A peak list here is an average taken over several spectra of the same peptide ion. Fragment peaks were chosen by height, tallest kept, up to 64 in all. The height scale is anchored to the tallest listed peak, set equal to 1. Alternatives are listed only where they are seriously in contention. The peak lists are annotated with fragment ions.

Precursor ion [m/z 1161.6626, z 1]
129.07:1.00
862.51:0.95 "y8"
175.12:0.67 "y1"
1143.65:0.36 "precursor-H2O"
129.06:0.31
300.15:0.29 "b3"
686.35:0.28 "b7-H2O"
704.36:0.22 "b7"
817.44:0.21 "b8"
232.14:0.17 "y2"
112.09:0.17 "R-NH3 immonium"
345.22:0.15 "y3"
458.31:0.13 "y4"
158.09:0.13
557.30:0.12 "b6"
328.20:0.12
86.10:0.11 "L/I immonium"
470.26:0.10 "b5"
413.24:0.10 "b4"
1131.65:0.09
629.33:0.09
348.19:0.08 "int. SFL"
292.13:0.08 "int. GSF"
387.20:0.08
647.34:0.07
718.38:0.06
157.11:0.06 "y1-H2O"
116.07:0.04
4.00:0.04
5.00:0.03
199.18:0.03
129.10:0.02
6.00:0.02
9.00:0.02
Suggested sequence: AVEIGSFLLGR 0.99
Elemental formula: C53H88N14O15; Share of listed intensity explained: 66%; Protein: Tryptophanase (tnaA, P0A853); Residues: 393-403; Species: Escherichia coli

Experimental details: Taxonomy: Escherichia coli. How were the ions fragmented? By HCD.